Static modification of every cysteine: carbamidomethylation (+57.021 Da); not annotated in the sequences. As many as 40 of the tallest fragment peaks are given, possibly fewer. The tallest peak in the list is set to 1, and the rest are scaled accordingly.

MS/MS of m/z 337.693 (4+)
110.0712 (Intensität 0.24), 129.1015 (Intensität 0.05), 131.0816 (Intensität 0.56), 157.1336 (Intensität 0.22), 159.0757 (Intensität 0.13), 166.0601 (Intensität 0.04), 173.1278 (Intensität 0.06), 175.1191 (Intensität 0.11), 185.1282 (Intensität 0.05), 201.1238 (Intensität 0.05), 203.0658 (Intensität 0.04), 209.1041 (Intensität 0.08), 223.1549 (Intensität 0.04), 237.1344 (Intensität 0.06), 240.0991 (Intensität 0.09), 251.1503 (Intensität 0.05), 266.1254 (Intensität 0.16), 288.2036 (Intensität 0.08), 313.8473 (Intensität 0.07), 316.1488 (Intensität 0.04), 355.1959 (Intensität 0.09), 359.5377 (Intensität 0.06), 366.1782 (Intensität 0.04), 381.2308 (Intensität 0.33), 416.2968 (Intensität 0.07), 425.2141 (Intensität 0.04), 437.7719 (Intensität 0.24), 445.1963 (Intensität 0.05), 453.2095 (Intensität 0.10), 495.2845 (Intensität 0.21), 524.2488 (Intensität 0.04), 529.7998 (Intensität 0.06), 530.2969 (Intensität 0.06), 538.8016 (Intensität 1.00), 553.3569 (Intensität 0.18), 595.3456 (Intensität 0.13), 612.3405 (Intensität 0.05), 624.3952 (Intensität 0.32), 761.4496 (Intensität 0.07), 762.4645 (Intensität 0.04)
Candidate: SALSDLHAHKLR [secure, 99%]
Modifications: none; Chemical formula: C58H98N20O17; Backbone bonds with an ion: 10 of 11; Organism: Homo sapiens; Order taken from the database: S1-A2
Peaks accounted for: imm(H) 110.0712; a2 131.0816; int AL-CO 157.1336; b2 159.0757; int LS-CO 173.1278; y1 175.1191; int AL 185.1282; int LS 201.1238; int SD 203.0658; int HA 209.1041; int LH-CO 223.1549; int LH 251.1503; y2 288.2036; int LSD 316.1488; y9³⁺ 359.5377; int DLH 366.1782; y6²⁺ 381.2308; y3 416.2968; y7²⁺ 437.7719; int SDLH 453.2095; y8²⁺ 495.2845; y9-H2O²⁺ 529.7998; y9-H2O²⁺ isotope 530.2969; y9²⁺ 538.8016; y4 553.3569; y10²⁺ 595.3456; y5 624.3952; y6 761.4496

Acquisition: This one is from Homo sapiens. Note that fragmentation was by HCD.